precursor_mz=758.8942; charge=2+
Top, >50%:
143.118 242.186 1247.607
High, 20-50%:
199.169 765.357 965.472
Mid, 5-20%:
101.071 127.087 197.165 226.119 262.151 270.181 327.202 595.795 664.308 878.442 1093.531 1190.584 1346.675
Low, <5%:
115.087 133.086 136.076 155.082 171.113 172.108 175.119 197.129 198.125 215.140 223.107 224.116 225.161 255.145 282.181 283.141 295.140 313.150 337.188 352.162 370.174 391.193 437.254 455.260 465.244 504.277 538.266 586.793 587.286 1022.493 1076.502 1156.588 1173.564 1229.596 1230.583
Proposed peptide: (+57.02)-LVGPQSITC(+57.02)LESR
Estimated confidence: 80%
Annotated peaks: 101.071 (immonium Q), 127.087 (int GP-CO), 143.118 (a1), 155.082 (int GP), 171.113 (b1), 175.119 (y1), 197.129 (int IT-H2O), 198.125 (int PQ-CO), 215.140 (int IT), 226.119 (int PQ), 242.186 (a2), 262.151 (y2), 270.181 (b2), 283.141 (int GPQ), 295.140 (int PQS-H2O), 313.150 (int PQS), 327.202 (b3), 370.174 (int GPQS), 391.193 (y3), 504.277 (y4), 538.266 (y9-H2O(2+)), 586.793 (y10-H2O(2+)), 587.286 (y10-NH3(2+)), 595.795 (y10(2+)), 664.308 (y5), 765.357 (y6), 878.442 (y7), 965.472 (y8), 1076.502 (y9-NH3), 1093.531 (y9), 1173.564 (y10-NH3), 1190.584 (y10), 1229.596 (y11-H2O), 1230.583 (y11-NH3), 1247.607 (y11), 1346.675 (y12)

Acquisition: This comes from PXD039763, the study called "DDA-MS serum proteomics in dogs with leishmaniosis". Sample from Canis lupus familiaris. The sample: material: serum; extract: SCX elution 100 mM NH4HCO3. The proteins were cleaved with trypsin. Source instrument: Q Exactive.